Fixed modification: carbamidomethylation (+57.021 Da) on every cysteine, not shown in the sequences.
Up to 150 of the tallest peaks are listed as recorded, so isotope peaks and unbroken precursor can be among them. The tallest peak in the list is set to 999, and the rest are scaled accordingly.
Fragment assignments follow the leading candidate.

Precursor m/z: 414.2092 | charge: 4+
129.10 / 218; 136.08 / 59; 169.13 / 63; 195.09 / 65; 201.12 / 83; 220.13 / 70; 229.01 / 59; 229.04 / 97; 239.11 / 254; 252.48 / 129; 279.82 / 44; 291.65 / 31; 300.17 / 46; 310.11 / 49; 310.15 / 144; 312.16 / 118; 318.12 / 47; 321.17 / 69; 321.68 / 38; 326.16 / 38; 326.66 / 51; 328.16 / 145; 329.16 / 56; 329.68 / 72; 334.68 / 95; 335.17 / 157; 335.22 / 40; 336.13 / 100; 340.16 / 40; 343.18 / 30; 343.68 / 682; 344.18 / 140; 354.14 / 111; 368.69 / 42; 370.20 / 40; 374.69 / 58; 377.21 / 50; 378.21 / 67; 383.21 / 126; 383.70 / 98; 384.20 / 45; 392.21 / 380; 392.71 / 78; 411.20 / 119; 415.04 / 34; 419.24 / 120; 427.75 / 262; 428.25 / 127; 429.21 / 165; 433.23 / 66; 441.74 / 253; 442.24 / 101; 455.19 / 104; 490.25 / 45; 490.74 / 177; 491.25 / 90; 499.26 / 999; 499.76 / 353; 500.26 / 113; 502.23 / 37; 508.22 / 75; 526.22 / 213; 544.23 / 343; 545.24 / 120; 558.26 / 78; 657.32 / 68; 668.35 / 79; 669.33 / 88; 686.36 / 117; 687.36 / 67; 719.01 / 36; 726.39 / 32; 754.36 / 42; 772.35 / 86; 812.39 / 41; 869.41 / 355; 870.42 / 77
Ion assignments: y3 +HTA at 328.16; y4 +T at 429.21; y5 +D at 544.23; y6 +I at 657.32; y7 +D at 772.35; b5^2 at 300.17; b6 +S at 686.36; b6^2 at 343.68; b7^2 +P at 392.21; b8^2 +V at 441.74; b9^2 +D at 499.26; y3-H2O at 310.15; y4-H2O at 411.20; y5-H2O at 526.22; y14-H2O^2 at 754.36; b6-H2O at 668.35; b6-NH3 at 669.33; b6-H2O^2 at 334.68; b6-NH3^2 at 335.17; b7-H2O^2 at 383.21; b7-NH3^2 at 383.70; b8-NH3^2 at 433.23; b9-H2O^2 at 490.25; b9-NH3^2 at 490.74; internal TH at 239.11; internal DTH-H2O at 336.13; internal THT at 340.16; internal DTH at 354.14; internal DTHT at 455.19; y3+i at 329.16; b6^2+i at 344.18; b7-NH3^2+i at 384.20; b7^2+i at 392.71; b8^2+i at 442.24; b9^2+i at 499.76; b9^2+2i at 500.26; y5+i at 545.24; b6+i at 687.36
Proposed sequence: KGERQSPVDIDTHTA
How sure: 0.99
Alternative assignments: none
PTMs: none; Precursor mass error: -2.5 ppm; Share of listed intensity explained: 67%; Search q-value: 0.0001; Protein match: Carbonic anhydrase 2 (CA2, P00918); Location: 24-38; Species: Homo sapiens; Measured neutral mass: 1652.808 Da

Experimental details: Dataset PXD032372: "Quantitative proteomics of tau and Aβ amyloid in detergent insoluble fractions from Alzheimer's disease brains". The specimen is from Homo sapiens. Recorded for this sample: material: frontal cortex; clinical group: Alzheimer's disease. Proteins were digested with Lys-N. Mass spectrometer: Orbitrap Eclipse. Fragmentation method: HCD.